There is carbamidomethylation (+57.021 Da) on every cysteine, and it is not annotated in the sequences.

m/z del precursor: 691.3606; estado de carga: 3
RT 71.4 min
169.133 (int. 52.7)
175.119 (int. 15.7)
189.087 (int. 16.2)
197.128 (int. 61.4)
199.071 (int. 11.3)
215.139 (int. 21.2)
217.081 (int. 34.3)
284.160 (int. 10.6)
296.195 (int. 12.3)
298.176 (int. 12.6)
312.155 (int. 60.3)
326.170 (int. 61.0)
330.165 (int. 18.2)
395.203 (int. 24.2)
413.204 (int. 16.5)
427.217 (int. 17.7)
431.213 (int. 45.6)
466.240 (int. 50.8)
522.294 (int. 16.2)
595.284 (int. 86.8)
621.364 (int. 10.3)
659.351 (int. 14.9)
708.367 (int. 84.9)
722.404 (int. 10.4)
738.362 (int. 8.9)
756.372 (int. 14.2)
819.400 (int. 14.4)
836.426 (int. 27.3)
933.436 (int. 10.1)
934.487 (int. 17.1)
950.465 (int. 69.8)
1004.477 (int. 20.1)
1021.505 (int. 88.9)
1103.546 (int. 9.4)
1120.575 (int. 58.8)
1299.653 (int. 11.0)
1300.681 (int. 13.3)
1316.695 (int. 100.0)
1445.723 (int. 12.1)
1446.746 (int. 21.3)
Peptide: DTITPVEPVVANQLEAGYR
Confidence: 99%
Other possibilities: none found
Molecular formula: C91H146N24O31 | Theoretical neutral mass: 2071.0586 Da | Precursor mass error: +0.7 ppm | Explained intensity: 93% | Protein: DDHD domain-containing protein (SMACR_08800, A0A8S8ZF57) | Protein's organism: Sordaria macrospora | Order not fixed by the main ion series: D1-T2, P5-V6, P8-V9, G17-Y18
Peak identities: 175.12 y(1); 395.20 y(3); 466.24 y(4); 595.28 y(5); 708.37 y(6); 836.43 y(7); 950.47 y(8); 1021.51 y(9); 1120.58 y(10); 1316.70 y(12); 1445.72 y(13); 217.08 b(2); 330.17 b(3); 431.21 b(4); 756.37 b(7); 819.40 y(7)-NH3; 933.44 y(8)-NH3; 1004.48 y(9)-NH3; 1103.55 y(10)-NH3; 199.07 b(2)-H2O; 312.16 b(3)-H2O; 413.20 b(4)-H2O; 738.36 b(7)-H2O; 934.49 b(9)-H2O; 189.09 a(2); 169.13 internal-PV-CO; 197.13 internal-PV; 215.14 internal-TI; 296.20 internal-PVV; 298.18 internal-TPV; 326.17 internal-PVE; 427.22 internal-TPVE; 522.29 internal-PVEPV

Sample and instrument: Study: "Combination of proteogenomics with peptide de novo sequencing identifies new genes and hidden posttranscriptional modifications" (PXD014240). Sample organism: Sordaria macrospora. Conditions of this sample: strain: R19027 (wild type); genotype: wild type; genome: PRJNA391581; material: mycelium; time: 7 days; medium: BMM liquid medium; method: trypsin digestion, pH 8. Digestion was done with trypsin.